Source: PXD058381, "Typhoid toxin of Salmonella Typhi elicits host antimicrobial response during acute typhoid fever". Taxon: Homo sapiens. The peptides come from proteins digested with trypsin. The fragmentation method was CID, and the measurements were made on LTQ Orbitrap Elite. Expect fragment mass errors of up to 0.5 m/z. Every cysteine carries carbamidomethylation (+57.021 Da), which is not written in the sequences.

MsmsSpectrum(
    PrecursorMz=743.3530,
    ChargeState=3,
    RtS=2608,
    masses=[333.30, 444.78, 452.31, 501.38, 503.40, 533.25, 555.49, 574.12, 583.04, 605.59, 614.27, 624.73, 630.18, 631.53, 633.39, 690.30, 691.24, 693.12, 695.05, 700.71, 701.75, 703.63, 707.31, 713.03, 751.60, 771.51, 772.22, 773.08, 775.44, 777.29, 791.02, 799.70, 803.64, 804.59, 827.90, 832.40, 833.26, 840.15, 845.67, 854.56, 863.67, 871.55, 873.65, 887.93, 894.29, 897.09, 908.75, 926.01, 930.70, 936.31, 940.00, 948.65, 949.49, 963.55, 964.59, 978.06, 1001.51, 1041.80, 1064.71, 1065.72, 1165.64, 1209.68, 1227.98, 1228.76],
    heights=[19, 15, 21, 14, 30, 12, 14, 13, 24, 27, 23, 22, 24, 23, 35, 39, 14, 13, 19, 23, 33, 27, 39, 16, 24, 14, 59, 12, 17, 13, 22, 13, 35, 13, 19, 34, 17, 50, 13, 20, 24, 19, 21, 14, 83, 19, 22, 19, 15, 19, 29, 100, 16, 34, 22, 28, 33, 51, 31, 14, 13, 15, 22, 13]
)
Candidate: AGSRESEQGVYTCTAQGIWK (99%)
Modified residues: only the fixed ones
Calculated monoisotopic mass: 2227.0328 Da
Matched intensity: 34%
From protein: Complement C1r subcomponent (C1R, P00736)
Location: 417-436
Species: Homo sapiens
Measured neutral mass: 2227.037 Da
Fragment matches:
m/z 333.30: y2
m/z 501.38: b5 or b10++
m/z 503.40: y4
m/z 574.12: b11-H2O++
m/z 583.04: b11++
m/z 631.53: y5
m/z 633.39: b12++
m/z 799.70: b15++
m/z 803.64: y7
m/z 804.59: y7 isotope
m/z 845.67: b8
m/z 863.67: b16++
m/z 948.65: b18++
m/z 963.55: y8
m/z 964.59: y8 isotope
m/z 1001.51: b10
m/z 1041.80: b19++
m/z 1064.71: y9
m/z 1065.72: y9 isotope